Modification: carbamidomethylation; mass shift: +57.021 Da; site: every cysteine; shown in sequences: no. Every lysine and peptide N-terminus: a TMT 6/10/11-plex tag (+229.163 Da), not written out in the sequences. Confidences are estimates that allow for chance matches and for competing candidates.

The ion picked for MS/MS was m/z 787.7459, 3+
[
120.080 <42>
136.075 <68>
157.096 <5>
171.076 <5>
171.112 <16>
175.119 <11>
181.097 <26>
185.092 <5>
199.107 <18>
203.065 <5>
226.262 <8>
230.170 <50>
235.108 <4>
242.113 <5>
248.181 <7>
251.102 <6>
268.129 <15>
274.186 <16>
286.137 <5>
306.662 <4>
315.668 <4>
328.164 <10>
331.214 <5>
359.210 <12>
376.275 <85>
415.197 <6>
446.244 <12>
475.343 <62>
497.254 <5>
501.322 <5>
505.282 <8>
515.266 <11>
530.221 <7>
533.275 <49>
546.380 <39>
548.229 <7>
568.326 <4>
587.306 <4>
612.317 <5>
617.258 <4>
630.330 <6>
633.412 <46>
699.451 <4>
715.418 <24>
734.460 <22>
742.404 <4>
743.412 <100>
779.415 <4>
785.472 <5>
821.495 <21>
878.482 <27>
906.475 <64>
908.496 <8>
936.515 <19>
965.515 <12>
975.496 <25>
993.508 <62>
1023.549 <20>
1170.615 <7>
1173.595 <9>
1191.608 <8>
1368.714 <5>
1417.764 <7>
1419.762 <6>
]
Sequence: ESSPLYSPTFSDSTSAVK
ID confidence: 99%
Alternatives: none found
Formula: C99[13C]8H167N21[15N]2O36
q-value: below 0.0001
Taxon: Homo sapiens
Measured neutral mass: 2360.216 Da
Order not shown by the fragments: P8-T9
Fragment ions:
y1 376.275
y2 475.343
y3 546.380
y4 633.412
y5 734.460
y6 821.495
y7 936.515
y8 1023.549
y9 1170.615
y11 1368.714
b1 359.210
b2 446.244
b3 533.275
b4 630.330
b5 743.412
b6 906.475
b7 993.508
b9 1191.608
b3-18 515.266
b4-18 612.317
b7-18 975.496
b9-18 1173.595
a1 331.214
a3 505.282
a5 715.418
a6 878.482
a7 965.515
SP-28 internal 157.096
AV internal 171.112
PT-18 internal 181.097
SP internal 185.092
PT internal 199.107
SD internal 203.065
FS internal 235.108
YS internal 251.102
SPT-18 internal 268.129
SPT internal 286.137
imm. F 120.080
imm. Y 136.075
tag ion 230.170

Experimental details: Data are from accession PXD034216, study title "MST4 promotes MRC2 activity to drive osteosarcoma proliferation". The biological source of the sample is Homo sapiens. Digest: trypsin. Note that the data were acquired on Orbitrap Fusion with HCD fragmentation.